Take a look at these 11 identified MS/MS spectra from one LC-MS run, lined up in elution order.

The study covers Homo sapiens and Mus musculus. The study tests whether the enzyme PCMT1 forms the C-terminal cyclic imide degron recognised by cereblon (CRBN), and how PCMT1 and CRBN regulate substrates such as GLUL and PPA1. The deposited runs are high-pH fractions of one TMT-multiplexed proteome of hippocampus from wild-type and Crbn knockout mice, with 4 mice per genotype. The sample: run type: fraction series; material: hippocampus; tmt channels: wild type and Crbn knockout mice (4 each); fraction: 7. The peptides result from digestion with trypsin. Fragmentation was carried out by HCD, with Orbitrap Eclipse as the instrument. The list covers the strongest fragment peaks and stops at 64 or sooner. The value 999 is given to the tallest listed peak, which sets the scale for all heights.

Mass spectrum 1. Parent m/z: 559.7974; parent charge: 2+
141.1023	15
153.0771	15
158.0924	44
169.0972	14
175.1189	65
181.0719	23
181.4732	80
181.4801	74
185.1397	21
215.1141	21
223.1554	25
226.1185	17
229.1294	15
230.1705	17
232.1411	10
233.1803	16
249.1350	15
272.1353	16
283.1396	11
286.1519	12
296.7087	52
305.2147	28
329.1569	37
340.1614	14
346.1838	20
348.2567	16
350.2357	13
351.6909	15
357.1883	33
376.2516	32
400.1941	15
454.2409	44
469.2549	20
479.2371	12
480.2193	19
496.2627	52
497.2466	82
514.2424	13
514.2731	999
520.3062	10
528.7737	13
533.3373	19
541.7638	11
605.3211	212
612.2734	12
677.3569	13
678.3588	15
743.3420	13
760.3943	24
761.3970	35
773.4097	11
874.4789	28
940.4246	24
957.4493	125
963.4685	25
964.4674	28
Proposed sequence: [TMTpro]-AGGDPAGGGR
Confidence: 0.99
Modifications: a TMTpro tag on the N-terminus; Elemental formula: C39[13C]7H76N14[15N]2O16; Share of listed intensity explained: 64%; From protein: Germinal-center associated nuclear protein (Mcm3ap, Q9WUU9); Protein positions: 998-1007; Species: Mus musculus
Peak annotations:
141.1023  int. PA-CO
158.0924  y1-NH3
169.0972  int. PA
175.1189  y1
215.1141  y2-NH3
226.1185  int. PAG
232.1411  y2
272.1353  y3-NH3
283.1396  int. PAGG
305.2147  intact tag
329.1569  y4-NH3
340.1614  int. PAGGG
346.1838  y4
348.2567  a1
376.2516  b1
400.1941  y5-NH3
497.2466  y6-NH3
514.2731  y6
605.3211  b4
612.2734  y7-NH3
743.3420  y9
773.4097  b6

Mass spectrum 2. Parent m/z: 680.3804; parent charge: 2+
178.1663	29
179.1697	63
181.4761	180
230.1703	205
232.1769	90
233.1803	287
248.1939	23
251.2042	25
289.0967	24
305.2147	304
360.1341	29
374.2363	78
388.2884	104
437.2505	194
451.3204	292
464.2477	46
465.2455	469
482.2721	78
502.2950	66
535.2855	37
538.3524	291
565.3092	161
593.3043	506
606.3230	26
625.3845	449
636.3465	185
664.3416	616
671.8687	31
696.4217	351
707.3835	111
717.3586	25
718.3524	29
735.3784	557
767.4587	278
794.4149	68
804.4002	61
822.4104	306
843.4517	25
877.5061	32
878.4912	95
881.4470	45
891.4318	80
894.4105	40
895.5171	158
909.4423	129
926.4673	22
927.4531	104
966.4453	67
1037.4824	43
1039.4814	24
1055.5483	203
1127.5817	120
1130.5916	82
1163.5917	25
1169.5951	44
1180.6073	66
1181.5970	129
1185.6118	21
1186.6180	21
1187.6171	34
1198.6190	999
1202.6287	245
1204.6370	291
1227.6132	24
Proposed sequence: [TMTpro]-C[Carbamidomethyl]QAASSK[TMTpro]
Confidence: 0.99
Modifications: a TMTpro tag on the N-terminus, carbamidomethylation on C1 and a TMTpro tag on K7; Elemental formula: C44[13C]14H100N12[15N]4O18S; Share of listed intensity explained: 59%; From protein: Optic atrophy 3 protein homolog (Opa3, Q505D7); Protein positions: 172-178; Species: Mus musculus
Peak annotations:
305.2147  intact tag
437.2505  a1
451.3204  y1
465.2455  b1
538.3524  y2
565.3092  a2
593.3043  b2
625.3845  y3
636.3465  a3
664.3416  b3
671.8687  precursor-NH3++
696.4217  y4
707.3835  a4
718.3524  b4-NH3
735.3784  b4
767.4587  y5
794.4149  a5
804.4002  b5-H2O
822.4104  b5
877.5061  y6-H2O
878.4912  y6-NH3
881.4470  a6
891.4318  b6-H2O
895.5171  y6
909.4423  b6

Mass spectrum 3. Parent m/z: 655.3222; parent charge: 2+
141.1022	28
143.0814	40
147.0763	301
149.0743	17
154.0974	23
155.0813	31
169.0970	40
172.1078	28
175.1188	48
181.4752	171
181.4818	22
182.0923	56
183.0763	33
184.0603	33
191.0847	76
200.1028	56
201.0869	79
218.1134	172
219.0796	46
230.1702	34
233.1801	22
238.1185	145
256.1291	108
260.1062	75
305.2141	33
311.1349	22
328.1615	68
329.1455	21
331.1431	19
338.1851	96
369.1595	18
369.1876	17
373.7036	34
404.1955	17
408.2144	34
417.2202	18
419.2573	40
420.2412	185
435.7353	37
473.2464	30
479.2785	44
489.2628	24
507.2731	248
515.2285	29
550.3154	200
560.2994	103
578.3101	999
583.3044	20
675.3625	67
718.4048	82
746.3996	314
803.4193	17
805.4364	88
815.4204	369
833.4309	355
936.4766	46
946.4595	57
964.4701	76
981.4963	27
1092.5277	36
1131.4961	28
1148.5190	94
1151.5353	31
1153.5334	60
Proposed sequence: [TMTpro]-DSAPASMQAQ
Confidence: 0.99
Modifications: a TMTpro tag on the N-terminus; Elemental formula: C47[13C]7H89N13[15N]2O20S; Share of listed intensity explained: 79%; From protein: Large ribosomal subunit protein mL43 (Mrpl43, Q5RL20); Protein positions: 150-159; Species: Mus musculus
Peak annotations:
141.1022  int. AP-CO
147.0763  y1
169.0970  int. AP
191.0847  int. SM-CO
200.1028  y2-H2O
201.0869  y2-NH3
218.1134  y2
219.0796  int. SM
238.1185  int. SAP-H2O
256.1291  int. SAP
260.1062  int. MQ
305.2141  intact tag
328.1615  y3-H2O
329.1455  y3-NH3
331.1431  int. MQA
420.2412  b1
479.2785  a2
489.2628  b2-H2O
507.2731  b2
515.2285  int. PASMQ
550.3154  a3
560.2994  b3-H2O
578.3101  b3
675.3625  b4
718.4048  a5
746.3996  b5
805.4364  a6
815.4204  b6-H2O
833.4309  b6
936.4766  a7
946.4595  b7-H2O
964.4701  b7
1092.5277  b8

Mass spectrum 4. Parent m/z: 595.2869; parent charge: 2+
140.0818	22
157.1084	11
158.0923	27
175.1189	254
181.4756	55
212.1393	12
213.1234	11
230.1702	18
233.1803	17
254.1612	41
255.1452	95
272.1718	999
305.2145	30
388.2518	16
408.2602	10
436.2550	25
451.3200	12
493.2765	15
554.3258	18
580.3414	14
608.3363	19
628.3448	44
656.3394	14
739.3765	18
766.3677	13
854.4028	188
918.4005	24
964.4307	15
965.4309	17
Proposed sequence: [TMTpro]-MGYM[Oxidation]DPR
Confidence: 0.95
Modifications: a TMTpro tag on the N-terminus and oxidation on M4; Elemental formula: C44[13C]7H81N11[15N]2O15S2; Share of listed intensity explained: 87%
Peak annotations:
157.1084  y1-H2O
158.0923  y1-NH3
175.1189  y1
254.1612  y2-H2O
255.1452  y2-NH3
272.1718  y2
305.2145  intact tag
408.2602  a1
436.2550  b1
493.2765  b2
628.3448  a3
656.3394  b3
739.3765  b4-CH4SO
854.4028  b5-CH4SO
918.4005  b5

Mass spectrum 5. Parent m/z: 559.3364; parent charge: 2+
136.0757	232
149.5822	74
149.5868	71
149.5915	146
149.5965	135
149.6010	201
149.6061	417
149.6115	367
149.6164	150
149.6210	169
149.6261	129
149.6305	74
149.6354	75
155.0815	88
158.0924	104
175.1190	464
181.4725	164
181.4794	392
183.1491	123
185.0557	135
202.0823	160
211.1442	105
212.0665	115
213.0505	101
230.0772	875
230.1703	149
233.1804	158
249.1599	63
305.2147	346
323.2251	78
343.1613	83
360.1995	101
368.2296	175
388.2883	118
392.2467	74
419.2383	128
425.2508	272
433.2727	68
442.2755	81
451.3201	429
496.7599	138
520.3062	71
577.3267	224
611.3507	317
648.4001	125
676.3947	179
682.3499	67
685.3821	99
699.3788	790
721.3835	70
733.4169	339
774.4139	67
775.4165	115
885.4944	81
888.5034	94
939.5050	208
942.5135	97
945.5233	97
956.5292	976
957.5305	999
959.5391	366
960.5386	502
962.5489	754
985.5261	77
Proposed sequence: [TMTpro]-SQGVGPIR
Confidence: 0.90
Modifications: a TMTpro tag on the N-terminus; Elemental formula: C42[13C]7H85N13[15N]2O14; Share of listed intensity explained: 17%
Peak annotations:
158.0924  y1-NH3
175.1190  y1
305.2147  intact tag
368.2296  y3-NH3
392.2467  b1
425.2508  y4-NH3
442.2755  y4
520.3062  b2
577.3267  b3
648.4001  a4
676.3947  b4
733.4169  b5

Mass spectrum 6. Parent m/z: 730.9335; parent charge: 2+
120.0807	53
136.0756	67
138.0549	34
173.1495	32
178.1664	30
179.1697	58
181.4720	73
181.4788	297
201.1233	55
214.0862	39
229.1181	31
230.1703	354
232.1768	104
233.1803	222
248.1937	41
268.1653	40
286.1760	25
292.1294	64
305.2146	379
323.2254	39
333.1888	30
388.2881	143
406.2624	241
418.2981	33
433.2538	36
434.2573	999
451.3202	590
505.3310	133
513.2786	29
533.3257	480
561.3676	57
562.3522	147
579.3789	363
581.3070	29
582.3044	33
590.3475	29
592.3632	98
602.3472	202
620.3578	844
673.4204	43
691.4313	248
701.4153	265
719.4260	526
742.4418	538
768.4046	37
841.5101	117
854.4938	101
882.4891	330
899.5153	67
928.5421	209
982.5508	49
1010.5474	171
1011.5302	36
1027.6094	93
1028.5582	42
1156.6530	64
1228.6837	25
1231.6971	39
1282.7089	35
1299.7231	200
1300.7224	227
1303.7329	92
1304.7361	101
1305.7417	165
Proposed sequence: [TMTpro]-EVSVYQK[TMTpro]
Confidence: 0.99
Modifications: a TMTpro tag on the N-terminus and a TMTpro tag on K7; Elemental formula: C54[13C]14H111N11[15N]4O19; Share of listed intensity explained: 71%; From protein: 480-kDa ankyrinG (Ank3, W6PPR4); Protein positions: 2347-2353; Species: Mus musculus
Peak annotations:
136.0756  immonium Y
268.1653  int. VSV-H2O
286.1760  int. VSV
292.1294  int. YQ
305.2146  intact tag
406.2624  a1
434.2573  b1
451.3202  y1
505.3310  a2
533.3257  b2
561.3676  y2-H2O
562.3522  y2-NH3
579.3789  y2
592.3632  a3
602.3472  b3-H2O
620.3578  b3
691.4313  a4
701.4153  b4-H2O
719.4260  b4
742.4418  y3
841.5101  y4
854.4938  a5
882.4891  b5
928.5421  y5
982.5508  a6
1010.5474  b6
1027.6094  y6

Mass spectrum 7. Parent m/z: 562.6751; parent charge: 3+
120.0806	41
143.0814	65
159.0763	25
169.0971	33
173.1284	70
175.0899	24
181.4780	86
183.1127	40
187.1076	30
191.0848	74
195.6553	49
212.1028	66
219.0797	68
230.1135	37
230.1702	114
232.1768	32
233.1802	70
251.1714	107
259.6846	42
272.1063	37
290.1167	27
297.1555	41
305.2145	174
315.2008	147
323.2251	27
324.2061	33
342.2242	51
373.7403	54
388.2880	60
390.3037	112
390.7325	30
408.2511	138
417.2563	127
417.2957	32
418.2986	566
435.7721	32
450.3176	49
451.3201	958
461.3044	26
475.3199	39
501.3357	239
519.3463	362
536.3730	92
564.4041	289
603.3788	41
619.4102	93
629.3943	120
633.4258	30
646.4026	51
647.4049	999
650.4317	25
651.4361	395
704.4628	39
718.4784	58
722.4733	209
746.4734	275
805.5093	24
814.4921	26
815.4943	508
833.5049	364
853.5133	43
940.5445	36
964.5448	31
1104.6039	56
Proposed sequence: [TMTpro]-ITQVSMASLK[TMTpro]
Confidence: 0.99
Modifications: a TMTpro tag on the N-terminus and a TMTpro tag on K10; Elemental formula: C62[13C]14H134N14[15N]4O21S; Share of listed intensity explained: 77%
Peak annotations:
159.0763  int. AS
169.0971  int. VS-H2O
187.1076  int. VS
191.0848  int. SM-CO
212.1028  int. TQ-H2O
219.0797  int. SM
230.1135  int. TQ
272.1063  int. SMA-H2O
290.1167  int. SMA
305.2145  intact tag
390.3037  a1
418.2986  b1
451.3201  y1
501.3357  b2-H2O
519.3463  b2
564.4041  y2
619.4102  a3
629.3943  b3-H2O
633.4258  y3-H2O
647.4049  b3
651.4361  y3
704.4628  y4-H2O
718.4784  a4
722.4733  y4
746.4734  b4
805.5093  a5
815.4943  b5-H2O
833.5049  b5
853.5133  y5
940.5445  y6
964.5448  b6
1104.6039  b8-H2O

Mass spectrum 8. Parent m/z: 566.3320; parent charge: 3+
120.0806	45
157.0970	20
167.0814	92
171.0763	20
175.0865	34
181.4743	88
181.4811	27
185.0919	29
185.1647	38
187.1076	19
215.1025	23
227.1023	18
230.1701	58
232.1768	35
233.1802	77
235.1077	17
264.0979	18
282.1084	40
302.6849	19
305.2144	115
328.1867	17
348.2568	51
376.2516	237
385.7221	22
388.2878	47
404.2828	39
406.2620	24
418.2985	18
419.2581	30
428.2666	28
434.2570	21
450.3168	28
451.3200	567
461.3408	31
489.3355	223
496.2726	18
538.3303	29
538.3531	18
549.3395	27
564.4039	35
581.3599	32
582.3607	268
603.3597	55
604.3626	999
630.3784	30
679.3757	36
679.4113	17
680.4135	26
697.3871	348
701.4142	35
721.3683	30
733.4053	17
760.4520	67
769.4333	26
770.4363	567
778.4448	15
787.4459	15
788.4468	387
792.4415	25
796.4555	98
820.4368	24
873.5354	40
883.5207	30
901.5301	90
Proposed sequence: [TMTpro]-AIDPSLVDMK[TMTpro]
Confidence: 0.99
Modifications: a TMTpro tag on the N-terminus and a TMTpro tag on K10; Elemental formula: C63[13C]14H131N13[15N]4O22S; Share of listed intensity explained: 78%
Peak annotations:
157.0970  int. PS-CO
167.0814  int. PS-H2O
185.0919  int. PS
187.1076  int. VD-CO
215.1025  int. VD
305.2144  intact tag
328.1867  int. LVD
348.2568  a1
376.2516  b1
451.3200  y1
461.3408  a2
489.3355  b2
582.3607  y2
604.3626  b3
679.3757  y3-H2O
697.3871  y3
701.4142  b4
760.4520  a5
770.4363  b5-H2O
778.4448  y4-H2O
788.4468  b5
796.4555  y4
873.5354  a6
883.5207  b6-H2O
901.5301  b6

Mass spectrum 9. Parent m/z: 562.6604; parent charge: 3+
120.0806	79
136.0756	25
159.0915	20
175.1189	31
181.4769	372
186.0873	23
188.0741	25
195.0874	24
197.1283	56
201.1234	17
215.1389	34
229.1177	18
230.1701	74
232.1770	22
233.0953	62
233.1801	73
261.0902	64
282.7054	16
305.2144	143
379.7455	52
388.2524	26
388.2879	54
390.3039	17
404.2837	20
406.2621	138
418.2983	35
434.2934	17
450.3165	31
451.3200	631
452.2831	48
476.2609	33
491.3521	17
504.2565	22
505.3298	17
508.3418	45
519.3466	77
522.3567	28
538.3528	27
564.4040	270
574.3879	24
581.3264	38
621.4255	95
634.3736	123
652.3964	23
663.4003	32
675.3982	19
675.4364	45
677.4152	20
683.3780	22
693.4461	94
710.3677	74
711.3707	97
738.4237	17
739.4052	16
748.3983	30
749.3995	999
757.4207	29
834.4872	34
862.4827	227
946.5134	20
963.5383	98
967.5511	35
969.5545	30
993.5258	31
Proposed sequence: [TMTpro]-TIDDIMELK[TMTpro]
Confidence: 0.99
Modifications: a TMTpro tag on the N-terminus and a TMTpro tag on K9; Elemental formula: C62[13C]14H130N12[15N]4O23S; Share of listed intensity explained: 60%; From protein: ELMO domain-containing protein 1 (Elmod1, Q3V1U8); Protein positions: 80-88; Species: Mus musculus
Peak annotations:
201.1234  int. ID-CO
229.1177  int. ID
233.0953  int. ME-CO
261.0902  int. ME
282.7054  y2++
305.2144  intact tag
406.2621  b1
434.2934  y1-NH3
451.3200  y1
491.3521  a2
519.3466  b2
564.4040  y2
634.3736  b3
675.4364  y3-H2O
693.4461  y3
749.3995  b4
834.4872  a5
862.4827  b5
993.5258  b6

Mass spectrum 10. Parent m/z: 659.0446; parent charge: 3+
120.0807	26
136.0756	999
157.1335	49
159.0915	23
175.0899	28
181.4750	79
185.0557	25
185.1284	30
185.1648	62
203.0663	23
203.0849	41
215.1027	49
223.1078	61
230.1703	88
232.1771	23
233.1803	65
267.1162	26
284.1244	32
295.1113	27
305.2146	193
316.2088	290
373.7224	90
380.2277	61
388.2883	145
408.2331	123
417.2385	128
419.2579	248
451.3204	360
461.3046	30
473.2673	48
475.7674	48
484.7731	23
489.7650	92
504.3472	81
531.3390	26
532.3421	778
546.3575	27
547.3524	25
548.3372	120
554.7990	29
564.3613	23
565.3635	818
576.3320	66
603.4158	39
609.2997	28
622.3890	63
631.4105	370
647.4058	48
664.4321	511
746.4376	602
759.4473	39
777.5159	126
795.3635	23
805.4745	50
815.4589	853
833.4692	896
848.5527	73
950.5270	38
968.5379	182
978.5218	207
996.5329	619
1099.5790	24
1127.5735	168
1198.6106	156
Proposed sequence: [TMTpro]-NLVDSYMAIVNK[TMTpro]
Confidence: 0.99
Modifications: a TMTpro tag on the N-terminus and a TMTpro tag on K12; Elemental formula: C76[13C]14H149N17[15N]4O25S; Share of listed intensity explained: 82%
Peak annotations:
136.0756  immonium Y
157.1335  int. AI-CO
175.0899  int. MA-CO
185.0557  int. DS-H2O
185.1284  int. AI
203.0663  int. DS
203.0849  int. MA
215.1027  int. VD
267.1162  int. YM-CO
295.1113  int. YM
305.2146  intact tag
419.2579  b1
451.3204  y1
504.3472  a2
532.3421  b2
547.3524  y2-H2O
548.3372  y2-NH3
565.3635  y2
603.4158  a3
631.4105  b3
647.4058  y3-NH3
664.4321  y3
746.4376  b4
777.5159  y4
805.4745  a5
815.4589  b5-H2O
833.4692  b5
848.5527  y5
968.5379  a6
978.5218  b6-H2O
996.5329  b6
1099.5790  a7
1127.5735  b7
1198.6106  b8

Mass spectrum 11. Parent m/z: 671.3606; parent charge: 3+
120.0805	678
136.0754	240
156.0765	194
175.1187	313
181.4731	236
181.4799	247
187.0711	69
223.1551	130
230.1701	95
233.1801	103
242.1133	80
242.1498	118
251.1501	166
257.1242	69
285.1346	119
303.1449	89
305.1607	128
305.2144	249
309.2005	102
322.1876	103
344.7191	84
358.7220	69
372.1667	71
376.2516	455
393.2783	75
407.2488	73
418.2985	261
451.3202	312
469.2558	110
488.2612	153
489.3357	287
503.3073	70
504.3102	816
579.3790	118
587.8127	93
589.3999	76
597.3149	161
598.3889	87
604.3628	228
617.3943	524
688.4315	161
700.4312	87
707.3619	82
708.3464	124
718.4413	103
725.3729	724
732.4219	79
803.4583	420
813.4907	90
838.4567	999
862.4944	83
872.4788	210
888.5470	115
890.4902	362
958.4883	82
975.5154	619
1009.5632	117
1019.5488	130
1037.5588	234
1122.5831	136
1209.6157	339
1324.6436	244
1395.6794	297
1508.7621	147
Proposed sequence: [TMTpro]-AQLADSFHLQQFFR
Confidence: 0.99
Modifications: a TMTpro tag on the N-terminus; Elemental formula: C87[13C]7H139N23[15N]2O24; Share of listed intensity explained: 74%
Peak annotations:
120.0805  immonium F
175.1187  y1
187.0711  int. AD
223.1551  int. HL-CO
242.1498  int. QL
251.1501  int. HL
257.1242  int. QQ
285.1346  int. FH
305.1607  y2-NH3
305.2144  intact tag
322.1876  y2
372.1667  int. SFH
376.2516  b1
469.2558  y3
488.2612  y7++
504.3102  b2
587.8127  b8++
589.3999  a3
597.3149  y4
617.3943  b3
688.4315  b4
708.3464  y5-NH3
725.3729  y5
803.4583  b5
838.4567  y6
862.4944  a6
872.4788  b6-H2O
890.4902  b6
958.4883  y7-NH3
975.5154  y7
1009.5632  a7
1019.5488  b7-H2O
1037.5588  b7
1122.5831  y8
1209.6157  y9
1324.6436  y10
1395.6794  y11
1508.7621  y12